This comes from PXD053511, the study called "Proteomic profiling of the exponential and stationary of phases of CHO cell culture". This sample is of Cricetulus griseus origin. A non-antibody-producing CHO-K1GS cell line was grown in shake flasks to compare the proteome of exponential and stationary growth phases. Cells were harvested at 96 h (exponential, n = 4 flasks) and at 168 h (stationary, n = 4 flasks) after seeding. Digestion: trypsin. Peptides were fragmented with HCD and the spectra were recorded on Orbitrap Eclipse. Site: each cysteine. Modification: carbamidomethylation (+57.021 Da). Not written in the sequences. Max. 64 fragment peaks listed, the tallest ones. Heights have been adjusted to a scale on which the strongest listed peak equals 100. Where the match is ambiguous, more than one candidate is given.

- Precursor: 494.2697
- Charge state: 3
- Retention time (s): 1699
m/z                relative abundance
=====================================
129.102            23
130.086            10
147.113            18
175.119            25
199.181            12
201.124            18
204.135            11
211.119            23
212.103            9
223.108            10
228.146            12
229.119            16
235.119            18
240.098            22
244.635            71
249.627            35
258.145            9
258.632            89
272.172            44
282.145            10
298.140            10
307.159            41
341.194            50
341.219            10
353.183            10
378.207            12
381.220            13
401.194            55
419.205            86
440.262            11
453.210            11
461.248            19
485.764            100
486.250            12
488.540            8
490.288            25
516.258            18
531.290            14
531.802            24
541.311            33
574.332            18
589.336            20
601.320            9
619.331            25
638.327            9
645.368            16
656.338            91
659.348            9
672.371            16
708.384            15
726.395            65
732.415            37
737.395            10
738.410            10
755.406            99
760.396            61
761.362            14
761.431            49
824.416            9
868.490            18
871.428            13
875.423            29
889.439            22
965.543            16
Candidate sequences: {"HPPSPPIVDTVHGK": "99%"}
Modifications: none; Calculated monoisotopic mass: 1479.7834 Da; Backbone bonds with an ion: 12 of 13; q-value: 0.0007
Peak annotations: 129.10 y1-18, 130.09 y1-17, 147.11 y1, 201.12 int. TV, 204.14 y2, 235.12 b2, 249.63 b5-18(2+), 258.63 b5(2+), 282.15 int. PPS, 307.16 b6(2+), 341.19 y3, 378.21 y7(2+), 401.19 b4-18, 419.21 b4, 440.26 y4, 453.21 int. DTVH, 516.26 b5, 531.80 y10(2+), 541.31 y5, 589.34 int. PPSPPI, 638.33 y6-18, 656.34 y6, 672.37 y13(2+), 708.38 b7-18, 726.40 b7, 737.40 y7-18, 755.41 y7, 868.49 y8, 965.54 y9